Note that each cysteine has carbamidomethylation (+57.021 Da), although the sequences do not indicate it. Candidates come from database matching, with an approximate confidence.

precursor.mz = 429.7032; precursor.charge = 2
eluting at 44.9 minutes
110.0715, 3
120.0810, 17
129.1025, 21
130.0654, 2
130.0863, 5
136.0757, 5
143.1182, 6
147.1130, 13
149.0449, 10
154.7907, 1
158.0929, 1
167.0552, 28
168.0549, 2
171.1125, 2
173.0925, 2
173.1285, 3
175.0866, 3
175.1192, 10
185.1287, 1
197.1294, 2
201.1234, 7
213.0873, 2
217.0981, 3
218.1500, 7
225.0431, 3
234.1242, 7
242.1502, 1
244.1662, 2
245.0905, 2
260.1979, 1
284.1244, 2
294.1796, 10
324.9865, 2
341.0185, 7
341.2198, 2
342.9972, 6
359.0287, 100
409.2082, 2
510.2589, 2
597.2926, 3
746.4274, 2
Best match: NFSTDFK - near certain, 99%
PTMs: none
Theoretical neutral mass: 857.3919 Da
Matched intensity: 27%
Bond coverage: 5 of 6
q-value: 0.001
From protein: Protein transport Sec1a (A0A3Q7F4H1)
Residues: 453-459
Measured neutral mass: 857.392 Da
Matched peaks: 129.1025 y1-H2O, 120.0810 Imm-F, 147.1130 y1, 294.1796 y2, 234.1242 a2, 130.0863 y1-NH3, 597.2926 y5, 409.2082 y3, 245.0905 b2-NH3, 510.2589 y4

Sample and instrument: Species: Solanum lycopersicum. Experimental condition: strain: Micro-Tom; material: stamens from 10 mm floral buds. Enzymatic digestion was performed using trypsin. Tandem mass spectra were obtained on Q Exactive.